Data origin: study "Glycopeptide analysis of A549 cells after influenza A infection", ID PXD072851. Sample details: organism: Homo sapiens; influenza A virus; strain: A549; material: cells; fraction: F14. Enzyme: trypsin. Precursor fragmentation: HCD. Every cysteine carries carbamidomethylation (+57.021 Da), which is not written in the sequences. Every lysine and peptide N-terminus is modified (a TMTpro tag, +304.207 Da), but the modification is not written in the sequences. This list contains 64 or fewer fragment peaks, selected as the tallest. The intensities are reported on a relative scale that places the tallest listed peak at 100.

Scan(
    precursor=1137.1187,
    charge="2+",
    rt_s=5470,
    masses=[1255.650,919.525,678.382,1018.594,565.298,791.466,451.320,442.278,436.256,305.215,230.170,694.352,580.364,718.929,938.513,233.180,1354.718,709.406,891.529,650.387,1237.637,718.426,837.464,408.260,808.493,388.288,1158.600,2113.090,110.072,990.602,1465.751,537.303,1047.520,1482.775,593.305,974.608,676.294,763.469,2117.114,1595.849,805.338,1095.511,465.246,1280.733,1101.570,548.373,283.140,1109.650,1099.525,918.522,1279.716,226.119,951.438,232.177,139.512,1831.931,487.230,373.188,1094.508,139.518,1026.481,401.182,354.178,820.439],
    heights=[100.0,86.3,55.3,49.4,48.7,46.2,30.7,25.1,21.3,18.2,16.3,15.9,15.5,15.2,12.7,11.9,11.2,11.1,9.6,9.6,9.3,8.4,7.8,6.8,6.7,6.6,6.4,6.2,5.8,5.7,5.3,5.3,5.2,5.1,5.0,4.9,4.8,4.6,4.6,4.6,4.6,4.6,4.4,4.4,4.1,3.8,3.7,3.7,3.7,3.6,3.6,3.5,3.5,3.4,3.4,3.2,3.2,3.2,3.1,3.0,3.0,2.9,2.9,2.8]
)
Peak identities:
451.320,y1
580.364,y2
709.406,y3
837.464,y4
938.513,y5
1101.570,y6
1158.600,y7
1255.650,y8
1354.718,y9
1482.775,y10
1595.849,y11
436.256,b1
565.298,b2
678.382,b3
791.466,b4
919.525,b5
1018.594,b6
820.439,y4-17
1237.637,y8-18
1465.751,y10-17
408.260,a1
537.303,a2
650.387,a3
763.469,a4
891.529,a5
990.602,a6
676.294,int PGYTQE
305.215,cleaved tag
Candidate sequences:
1) MEIIQVPGYTQEEK - very strong
Chemical formula: C89[13C]14H167N19[15N]4O31S; Calculated monoisotopic mass: 2272.2270 Da; Precursor error: -1.8 ppm; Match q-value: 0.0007; Source protein: Lon protease homolog 2, peroxisomal (LONP2, Q86WA8); Precursor neutral mass: 2272.223 Da; Residues whose order the peaks leave open: none